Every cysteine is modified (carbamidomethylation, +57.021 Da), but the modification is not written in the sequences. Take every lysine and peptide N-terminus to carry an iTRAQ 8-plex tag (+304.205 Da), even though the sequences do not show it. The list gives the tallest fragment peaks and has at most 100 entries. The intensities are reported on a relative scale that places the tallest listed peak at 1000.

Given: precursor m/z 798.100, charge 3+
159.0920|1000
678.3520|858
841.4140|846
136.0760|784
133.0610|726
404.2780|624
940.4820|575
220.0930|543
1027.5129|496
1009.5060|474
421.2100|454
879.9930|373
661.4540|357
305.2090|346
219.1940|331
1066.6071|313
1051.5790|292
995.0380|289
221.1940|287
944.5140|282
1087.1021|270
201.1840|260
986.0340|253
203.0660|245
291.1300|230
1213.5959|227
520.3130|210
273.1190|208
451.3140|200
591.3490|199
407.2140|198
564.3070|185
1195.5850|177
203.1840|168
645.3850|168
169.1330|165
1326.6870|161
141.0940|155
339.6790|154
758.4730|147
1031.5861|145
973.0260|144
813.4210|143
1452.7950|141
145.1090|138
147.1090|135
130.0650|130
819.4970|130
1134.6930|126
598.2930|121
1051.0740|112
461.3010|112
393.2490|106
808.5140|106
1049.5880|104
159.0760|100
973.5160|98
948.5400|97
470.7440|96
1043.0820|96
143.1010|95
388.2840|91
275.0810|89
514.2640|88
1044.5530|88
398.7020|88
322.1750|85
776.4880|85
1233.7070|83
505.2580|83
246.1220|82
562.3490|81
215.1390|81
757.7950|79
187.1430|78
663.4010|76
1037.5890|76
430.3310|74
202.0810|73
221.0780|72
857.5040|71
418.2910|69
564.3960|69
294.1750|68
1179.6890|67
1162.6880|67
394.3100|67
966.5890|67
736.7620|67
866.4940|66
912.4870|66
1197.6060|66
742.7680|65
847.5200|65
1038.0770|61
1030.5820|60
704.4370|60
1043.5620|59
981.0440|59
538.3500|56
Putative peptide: VCNYVSWIKQ(+0.98)TIASN, confident
PTMs: deamidation on Q10
Chemical formula: C93[13C]14H170N26[15N]2O31S
Calculated monoisotopic mass: 2391.2718 Da
Share of listed intensity explained: 61%
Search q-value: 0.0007
Protein match: Serine protease 1 (PRSS1, P00760)
Taxon: Bos taurus
Measured neutral mass: 2391.278 Da
Interpreted peaks:
y1: 133.0610
immonium Y: 136.0760
internal AS: 159.0760
immonium W: 159.0920
internal TI-CO: 187.1430
y2-H2O: 202.0810
y2-NH3: 203.0660
internal TI: 215.1390
y2: 220.0930
y3-H2O: 273.1190
internal CN: 275.0810
y3: 291.1300
b1: 404.2780
y5: 505.2580
internal KQ(+0.98): 562.3490
b2: 564.3070
internal KQ(+0.98)T-H2O: 645.3850
internal KQ(+0.98)T: 663.4010
b3: 678.3520
a4: 813.4210
internal SWIK: 819.4970
b4: 841.4140
b9^2: 879.9930
a5: 912.4870
b5: 940.4820
b10^2: 944.5140
b11-H2O^2: 986.0340
b11^2: 995.0380
b6-H2O: 1009.5060
b6: 1027.5129
b12-NH3^2: 1043.0820
y7-NH3: 1049.5880
b12^2: 1051.5790
y7: 1066.6071
b13^2: 1087.1021
y8: 1179.6890
b7-H2O: 1195.5850
b7: 1213.5959
b8: 1326.6870
y10: 1452.7950

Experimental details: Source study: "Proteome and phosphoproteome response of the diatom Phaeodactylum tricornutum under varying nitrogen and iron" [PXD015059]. The origin of the sample is Phaeodactylum tricornutum. Conditions of this sample: material: cells. Protease: trypsin. Spectra from LTQ Orbitrap Velos.